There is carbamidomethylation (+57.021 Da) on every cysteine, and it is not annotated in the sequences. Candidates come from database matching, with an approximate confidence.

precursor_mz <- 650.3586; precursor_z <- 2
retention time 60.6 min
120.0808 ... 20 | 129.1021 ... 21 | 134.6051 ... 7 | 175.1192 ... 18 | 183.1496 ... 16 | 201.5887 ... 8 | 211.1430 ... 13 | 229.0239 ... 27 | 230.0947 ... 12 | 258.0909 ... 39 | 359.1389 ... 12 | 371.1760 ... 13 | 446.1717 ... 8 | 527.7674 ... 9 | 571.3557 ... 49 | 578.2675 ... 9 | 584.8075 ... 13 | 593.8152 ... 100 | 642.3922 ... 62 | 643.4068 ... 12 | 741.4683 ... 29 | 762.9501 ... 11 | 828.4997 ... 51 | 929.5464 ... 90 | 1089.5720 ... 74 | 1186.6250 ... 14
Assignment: IPCTSVAPSLVR
Chance of being right: 99%
Modified residues: only the fixed ones | Calculated mass: 1298.7017 Da | Precursor error: +0.8 ppm | Share of listed intensity explained: 83% | Cleavages seen: 8 of 11 | Species: Homo sapiens
What each peak is:
y1	175.12
a2	183.15
b2	211.14
int. PC-CO	230.09
int. PC	258.09
int. PCT	359.14
b3	371.18
int. PCTS	446.17
y5	571.36
y11-H2O 2+	584.81
y11 2+	593.82
y6	642.39
y7	741.47
y8	828.50
y9	929.55
y10	1089.57
y11	1186.63

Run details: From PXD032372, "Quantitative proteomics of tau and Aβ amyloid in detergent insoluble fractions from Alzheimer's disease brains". Sample: Homo sapiens. Recorded for this sample: material: frontal cortex; clinical group: Alzheimer's disease. Proteins were proteolysed with trypsin. Measured on Orbitrap Eclipse (HCD).